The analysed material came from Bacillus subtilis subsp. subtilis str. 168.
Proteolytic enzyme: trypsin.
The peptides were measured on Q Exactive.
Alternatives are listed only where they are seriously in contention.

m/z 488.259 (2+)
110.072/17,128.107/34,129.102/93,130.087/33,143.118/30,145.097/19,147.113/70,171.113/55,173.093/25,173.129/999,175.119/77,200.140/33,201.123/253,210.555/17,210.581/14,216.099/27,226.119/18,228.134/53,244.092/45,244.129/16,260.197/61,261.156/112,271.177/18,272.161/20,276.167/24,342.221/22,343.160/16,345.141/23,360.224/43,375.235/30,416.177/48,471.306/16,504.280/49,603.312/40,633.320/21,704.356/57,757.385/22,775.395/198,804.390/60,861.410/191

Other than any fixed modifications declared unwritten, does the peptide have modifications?
No modifications to list.

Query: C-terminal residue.
K = lysine.

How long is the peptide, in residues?
Number of residues: 9.

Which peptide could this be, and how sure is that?
SLATNEVNK
Chance of being right: 0.99

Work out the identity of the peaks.
129.102 (y1-H2O); 130.087 (y1-NH3); 145.097 (int(AT-CO)); 147.113 (y1); 173.093 (int(AT)); 173.129 (a2); 201.123 (b2); 216.099 (int(TN)); 244.092 (int(NE)); 244.129 (y2-NH3); 261.156 (y2); 272.161 (b3); 343.160 (int(NEV)); 345.141 (int(TNE)); 360.224 (y3); 416.177 (int(ATNE)); 603.312 (y5); 704.356 (y6); 757.385 (y7-H2O); 775.395 (y7)